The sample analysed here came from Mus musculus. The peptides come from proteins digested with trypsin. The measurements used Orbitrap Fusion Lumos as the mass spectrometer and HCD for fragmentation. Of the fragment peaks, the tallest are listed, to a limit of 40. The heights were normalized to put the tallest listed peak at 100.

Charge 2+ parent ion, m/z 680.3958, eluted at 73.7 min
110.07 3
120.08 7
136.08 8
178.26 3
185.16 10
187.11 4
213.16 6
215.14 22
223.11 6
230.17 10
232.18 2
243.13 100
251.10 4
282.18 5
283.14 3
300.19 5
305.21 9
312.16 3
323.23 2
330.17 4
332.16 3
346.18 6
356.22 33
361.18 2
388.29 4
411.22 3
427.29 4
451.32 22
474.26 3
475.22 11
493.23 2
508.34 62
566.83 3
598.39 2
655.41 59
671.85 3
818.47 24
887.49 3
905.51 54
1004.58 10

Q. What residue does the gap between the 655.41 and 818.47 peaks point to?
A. The gap amounts to 163.06; the matching residue is tyrosine (Y) at residue mass 163.06.

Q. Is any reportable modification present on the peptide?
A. Yes, as follows: a TMTpro tag on K9.

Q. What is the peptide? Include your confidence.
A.
  LELVSYFGK[+304.2071] (99%)

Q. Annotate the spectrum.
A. 451.32 y(1), 508.34 y(2), 655.41 y(3), 818.47 y(4), 905.51 y(5), 1004.58 y(6), 243.13 b(2), 356.22 b(3), 887.49 y(5)-H2O, 215.14 a(2), 185.16 int LV-CO, 187.11 int VS, 213.16 int LV, 223.11 int SY-CO, 251.10 int SY, 282.18 int LVS-H2O, 300.19 int LVS, 120.08 immonium F, 136.08 immonium Y, 305.21 cleaved tag

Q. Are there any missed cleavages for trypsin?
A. Missed sites: 0.

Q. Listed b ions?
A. b2 and b3.